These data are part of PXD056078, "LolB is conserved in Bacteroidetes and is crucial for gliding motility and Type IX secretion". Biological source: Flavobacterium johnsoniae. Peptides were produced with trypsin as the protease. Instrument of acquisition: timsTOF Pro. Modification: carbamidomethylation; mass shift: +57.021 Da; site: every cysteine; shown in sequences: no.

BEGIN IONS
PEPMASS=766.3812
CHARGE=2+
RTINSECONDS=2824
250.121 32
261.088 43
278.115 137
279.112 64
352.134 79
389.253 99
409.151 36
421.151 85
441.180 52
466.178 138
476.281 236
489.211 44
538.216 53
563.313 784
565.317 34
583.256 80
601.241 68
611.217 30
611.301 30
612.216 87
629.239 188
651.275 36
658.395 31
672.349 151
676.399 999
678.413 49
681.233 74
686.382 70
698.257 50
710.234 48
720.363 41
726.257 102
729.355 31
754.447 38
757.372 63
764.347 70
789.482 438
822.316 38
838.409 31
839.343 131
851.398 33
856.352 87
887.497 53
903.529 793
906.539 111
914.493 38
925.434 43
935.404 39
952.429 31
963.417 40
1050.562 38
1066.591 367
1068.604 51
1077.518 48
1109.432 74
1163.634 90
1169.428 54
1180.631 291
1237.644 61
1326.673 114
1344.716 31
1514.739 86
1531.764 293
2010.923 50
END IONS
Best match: GMYNYNLLSSLTR
P(correct): 99%
Calculated mass: 1530.7501 Da | Precursor mass error: -1.4 ppm | Measured neutral mass: 1530.748 Da | Residues the ladder does not order: G1-M2, L11-R13
Peak assignments: int(YN-CO) at 250.121, int(YN) at 278.115, b3 at 352.134, y3 at 389.253, int(MYN) at 409.151, int(YNY) at 441.180, b4 at 466.178, y4 at 476.281, y5 at 563.313, a5 at 601.241, b5-H2O at 611.217, b5-NH3 at 612.216, b5 at 629.239, y6-H2O at 658.395, y11^2 at 672.349, y6 at 676.399, b6-NH3 at 726.257, y12-NH3^2 at 729.355, precursor-H2O^2 at 757.372, y7 at 789.482, b7-NH3 at 839.343, b7 at 856.352, y8 at 903.529, b8-NH3 at 952.429, y9 at 1066.591, y10 at 1180.631, y11-NH3 at 1326.673, precursor at 1531.764